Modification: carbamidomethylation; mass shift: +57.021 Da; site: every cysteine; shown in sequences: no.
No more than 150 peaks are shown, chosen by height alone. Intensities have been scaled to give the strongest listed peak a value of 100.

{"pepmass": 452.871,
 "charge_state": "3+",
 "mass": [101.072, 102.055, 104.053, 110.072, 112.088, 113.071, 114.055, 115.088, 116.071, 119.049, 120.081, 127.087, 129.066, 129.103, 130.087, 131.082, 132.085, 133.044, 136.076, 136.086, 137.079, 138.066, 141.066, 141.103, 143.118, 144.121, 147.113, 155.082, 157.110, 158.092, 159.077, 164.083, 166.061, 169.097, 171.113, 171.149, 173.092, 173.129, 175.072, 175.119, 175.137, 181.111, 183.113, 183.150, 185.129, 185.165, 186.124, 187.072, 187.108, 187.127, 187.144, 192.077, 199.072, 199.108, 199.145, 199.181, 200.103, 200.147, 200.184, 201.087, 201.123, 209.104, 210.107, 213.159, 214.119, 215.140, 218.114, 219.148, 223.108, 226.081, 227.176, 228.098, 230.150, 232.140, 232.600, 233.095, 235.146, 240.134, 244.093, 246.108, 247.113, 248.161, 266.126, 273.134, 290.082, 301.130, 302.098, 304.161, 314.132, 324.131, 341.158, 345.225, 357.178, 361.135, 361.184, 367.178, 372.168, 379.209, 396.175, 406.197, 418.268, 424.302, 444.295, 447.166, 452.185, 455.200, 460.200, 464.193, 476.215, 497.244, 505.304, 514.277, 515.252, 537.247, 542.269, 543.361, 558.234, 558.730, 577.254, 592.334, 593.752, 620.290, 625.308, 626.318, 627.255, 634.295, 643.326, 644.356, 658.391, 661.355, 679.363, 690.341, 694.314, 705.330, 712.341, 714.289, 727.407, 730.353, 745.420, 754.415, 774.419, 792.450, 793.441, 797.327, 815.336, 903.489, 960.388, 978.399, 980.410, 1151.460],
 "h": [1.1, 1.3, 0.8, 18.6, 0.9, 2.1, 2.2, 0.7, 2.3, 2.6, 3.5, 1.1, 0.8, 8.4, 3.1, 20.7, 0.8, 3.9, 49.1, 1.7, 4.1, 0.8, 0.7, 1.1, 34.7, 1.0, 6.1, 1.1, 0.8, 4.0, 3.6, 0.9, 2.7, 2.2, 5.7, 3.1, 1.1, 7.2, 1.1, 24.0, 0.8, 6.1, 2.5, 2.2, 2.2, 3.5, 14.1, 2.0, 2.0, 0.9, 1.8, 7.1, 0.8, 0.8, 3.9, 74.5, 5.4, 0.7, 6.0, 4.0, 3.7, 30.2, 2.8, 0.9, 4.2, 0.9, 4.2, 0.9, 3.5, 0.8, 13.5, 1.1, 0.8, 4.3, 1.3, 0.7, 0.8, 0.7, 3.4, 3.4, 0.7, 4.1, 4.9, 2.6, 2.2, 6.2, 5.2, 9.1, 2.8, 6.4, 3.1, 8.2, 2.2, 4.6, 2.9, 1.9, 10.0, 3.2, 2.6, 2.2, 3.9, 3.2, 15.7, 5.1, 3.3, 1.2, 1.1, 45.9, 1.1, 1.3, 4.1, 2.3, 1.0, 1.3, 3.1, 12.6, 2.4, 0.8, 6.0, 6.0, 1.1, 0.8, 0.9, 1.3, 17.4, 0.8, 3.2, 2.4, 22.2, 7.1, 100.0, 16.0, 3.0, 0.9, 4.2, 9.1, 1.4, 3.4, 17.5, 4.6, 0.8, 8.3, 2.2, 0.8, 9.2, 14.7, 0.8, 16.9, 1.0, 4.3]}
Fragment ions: 175.119 -> y1, 304.161 -> y2, 464.193 -> y3, 232.600 -> y3^2, 627.255 -> y4, 314.132 -> y4^2, 714.289 -> y5, 815.336 -> y6, 978.399 -> y7, 558.234 -> y8^2, 593.752 -> y9^2, 171.113 -> b2, 379.209 -> b4, 542.269 -> b5, 643.326 -> b6, 730.353 -> b7, 157.110 -> y1-H2O, 158.092 -> y1-NH3, 447.166 -> y3-NH3, 797.327 -> y6-H2O, 960.388 -> y7-H2O, 625.308 -> b6-H2O, 712.341 -> b7-H2O, 143.118 -> a2, 514.277 -> a5, 372.168 -> int AHY, 102.055 -> imm. E, 110.072 -> imm. H, 112.088 -> imm. R-NH3, 133.044 -> imm. C(cam), 136.076 -> imm. Y, 137.079 -> imm. Y+i, 144.121 -> a2+i
Match: GLAHYTSYCER
Confidence: 0.99
Modifications: only the fixed ones | Elemental formula: C58H85N17O19S | Calculated monoisotopic mass: 1355.5928 Da | Explained intensity: 32% | Bond coverage: 9 of 10 | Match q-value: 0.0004 | Protein: Uncharacterized protein (SMACR_03939, A0A8S9A350) | Organism: Sordaria macrospora | Order not fixed by the main ion series: G1-L2

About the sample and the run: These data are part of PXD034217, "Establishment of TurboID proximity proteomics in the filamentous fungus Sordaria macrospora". The sample is from Sordaria macrospora. Conditions of this sample: material: mycelium; medium: Sordaria Westergaard's medium with 50 nM biotin and 40 mg/L arginine; time: 4 days growth; treatment: biotin boost 10 µM, 30 min; extract: biotin affinity purification (Strep-Tactin). Enzyme used for proteolysis: trypsin. Measurements were performed with Q Exactive HF as the instrument. Fragment m/z values are singly charged equivalents where a charge could be assigned, and as recorded otherwise.